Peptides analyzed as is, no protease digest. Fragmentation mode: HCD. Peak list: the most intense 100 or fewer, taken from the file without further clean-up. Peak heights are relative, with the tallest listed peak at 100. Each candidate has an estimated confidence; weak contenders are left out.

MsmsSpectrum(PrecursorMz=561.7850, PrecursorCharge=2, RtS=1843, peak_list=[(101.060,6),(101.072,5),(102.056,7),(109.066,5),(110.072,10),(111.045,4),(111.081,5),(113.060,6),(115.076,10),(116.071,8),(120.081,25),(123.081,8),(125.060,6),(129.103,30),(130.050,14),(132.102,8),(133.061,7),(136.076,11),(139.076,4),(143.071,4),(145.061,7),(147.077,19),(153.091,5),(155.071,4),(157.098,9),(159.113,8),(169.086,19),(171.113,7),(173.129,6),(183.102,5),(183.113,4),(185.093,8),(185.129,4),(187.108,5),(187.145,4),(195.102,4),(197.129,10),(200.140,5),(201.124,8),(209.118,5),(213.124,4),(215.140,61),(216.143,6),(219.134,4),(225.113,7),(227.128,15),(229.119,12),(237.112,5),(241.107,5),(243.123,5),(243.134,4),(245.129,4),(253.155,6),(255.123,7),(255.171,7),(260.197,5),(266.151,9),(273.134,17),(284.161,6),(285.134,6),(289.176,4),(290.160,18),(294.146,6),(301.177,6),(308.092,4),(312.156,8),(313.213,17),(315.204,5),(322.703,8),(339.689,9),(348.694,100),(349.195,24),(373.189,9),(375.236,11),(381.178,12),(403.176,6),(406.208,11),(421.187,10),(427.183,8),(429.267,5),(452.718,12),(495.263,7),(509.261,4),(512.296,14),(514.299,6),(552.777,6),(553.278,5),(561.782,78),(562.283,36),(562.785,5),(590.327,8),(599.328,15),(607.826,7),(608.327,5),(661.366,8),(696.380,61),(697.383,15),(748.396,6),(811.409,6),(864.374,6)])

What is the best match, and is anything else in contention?
[Gln->pyro-Glu]-QSLDPSHRIS (0.99)

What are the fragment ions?
219.134: y2, 375.236: y3, 512.296: y4, 599.328: y5, 696.380: y6, 348.694: y6++, 811.409: y7, 406.208: y7++, 312.156: b3, 427.183: b4, 452.718: b8++, 509.261: b9++, 201.124: y2-H2O, 495.263: y4-NH3, 339.689: y6-H2O++, 294.146: b3-H2O, 284.161: a3, 552.777: parent-H2O++, 561.782: parent++, 101.072: Imm-Q, 110.072: Imm-H, 349.195: y6++ iso1, 553.278: parent-H2O++ iso1, 562.283: parent++ iso1, 562.785: parent++ iso2, 697.383: y6 iso1

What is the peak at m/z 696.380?
It is y6 at m/z 696.380: the last 6 residues (PSHRIS), charge 1+.